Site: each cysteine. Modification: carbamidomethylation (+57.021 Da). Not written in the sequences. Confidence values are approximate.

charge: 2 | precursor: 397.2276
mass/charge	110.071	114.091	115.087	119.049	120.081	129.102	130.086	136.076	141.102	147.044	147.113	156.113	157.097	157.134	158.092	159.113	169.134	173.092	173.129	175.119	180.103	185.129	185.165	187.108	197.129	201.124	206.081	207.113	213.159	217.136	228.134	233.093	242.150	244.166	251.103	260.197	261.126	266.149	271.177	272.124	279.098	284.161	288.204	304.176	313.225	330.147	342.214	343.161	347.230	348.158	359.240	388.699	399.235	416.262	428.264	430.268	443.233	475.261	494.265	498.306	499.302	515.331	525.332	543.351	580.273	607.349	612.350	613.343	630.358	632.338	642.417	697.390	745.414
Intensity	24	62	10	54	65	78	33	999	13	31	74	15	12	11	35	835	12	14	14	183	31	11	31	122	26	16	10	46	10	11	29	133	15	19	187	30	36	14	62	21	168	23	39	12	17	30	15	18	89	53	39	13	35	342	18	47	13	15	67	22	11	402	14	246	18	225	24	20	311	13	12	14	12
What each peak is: 147.113 y1 +K, 260.197 y2 +L, 347.230 y3 +S, 494.265 y4 +M(+15.99), 607.349 y5 +L, 304.176 y5++, 187.108 b2 +SV, 129.102 y1-H2O, 130.086 y1-NH3, 430.268 y4-CH4SO, 543.351 y5-CH4SO, 642.417 y6-CH4SO, 159.113 a2, 330.147 int(LM(+15.99)S-H2O), 348.158 int(LM(+15.99)S)
Sequence: SVLM(+15.99)SLK
Confidence in the match: very high
Chemical formula: C34H64N8O11S; Calculated monoisotopic mass: 792.4415 Da; Mass error: -1.1 ppm; Bond coverage: 5 of 6; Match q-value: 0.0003; Species: Homo sapiens

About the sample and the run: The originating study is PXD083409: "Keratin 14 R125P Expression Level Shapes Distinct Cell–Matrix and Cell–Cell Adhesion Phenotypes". The sample is from Homo sapiens. Recorded for this sample: material: integrin adhesion complexes from keratinocytes; time: 72 h culture; extract: DTBP-crosslinked integrin adhesion complex isolation, in-gel trypsin digestion. The sample was digested using trypsin. The instrument was Q Exactive HF.